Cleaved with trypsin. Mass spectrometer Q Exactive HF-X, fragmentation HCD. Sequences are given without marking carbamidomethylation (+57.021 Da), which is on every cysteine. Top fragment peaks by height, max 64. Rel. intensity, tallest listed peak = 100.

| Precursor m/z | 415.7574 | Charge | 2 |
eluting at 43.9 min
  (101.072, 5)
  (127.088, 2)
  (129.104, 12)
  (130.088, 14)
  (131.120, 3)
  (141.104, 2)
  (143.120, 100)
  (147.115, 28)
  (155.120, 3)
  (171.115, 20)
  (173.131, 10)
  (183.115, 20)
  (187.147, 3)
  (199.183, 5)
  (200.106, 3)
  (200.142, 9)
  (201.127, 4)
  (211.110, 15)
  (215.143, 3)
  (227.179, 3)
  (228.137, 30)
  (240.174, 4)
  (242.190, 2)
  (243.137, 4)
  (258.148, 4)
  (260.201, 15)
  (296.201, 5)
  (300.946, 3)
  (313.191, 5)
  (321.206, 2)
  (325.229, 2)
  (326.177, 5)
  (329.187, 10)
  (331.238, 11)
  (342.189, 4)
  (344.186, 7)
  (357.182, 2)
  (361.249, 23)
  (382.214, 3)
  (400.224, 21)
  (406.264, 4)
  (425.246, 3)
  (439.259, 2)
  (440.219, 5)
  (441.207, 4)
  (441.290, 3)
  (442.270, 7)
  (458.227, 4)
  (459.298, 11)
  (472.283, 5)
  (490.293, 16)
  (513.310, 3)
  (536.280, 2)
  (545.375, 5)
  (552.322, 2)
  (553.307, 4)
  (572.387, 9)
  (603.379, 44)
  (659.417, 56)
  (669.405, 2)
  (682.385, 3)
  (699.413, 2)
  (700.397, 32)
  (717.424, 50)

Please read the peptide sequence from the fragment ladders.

Precursor neutral mass is 829.500 Da (m/z 415.7574, charge state 2+).

The y ladder begins at 19.018 (water plus a proton) and is read from the C-terminus:
y1 147.115: +128.097 = K
y2 260.201: +113.086 = L/I
y3 361.249: +101.048 = T
y4 490.293: +129.044 = E
y5 603.379: +113.086 = L/I
y6 717.424: +114.045 = N
Remainder from the last y ion to MH+: 113.08 = L/I

The assignment is LNLETLK, and calculation gives its mass as 829.491 Da. Telling L from I takes more than these masses.

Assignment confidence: almost certain
Peak labels:
y1: 147.115
y2: 260.201
y3: 361.249
y4: 490.293
y5: 603.379
y6: 717.424
b2: 228.137
y1-H2O: 129.104
y1-NH3: 130.088
y2-H2O: 242.190
y4-H2O: 472.283
y6-H2O: 699.413
y6-NH3: 700.397
b2-NH3: 211.110
b5-H2O: 553.307
a2: 200.142
int TL-CO: 187.147
int TL: 215.143
int LE: 243.137
int LET-H2O: 326.177
int LET: 344.186
int NLE: 357.182
int NLET: 458.227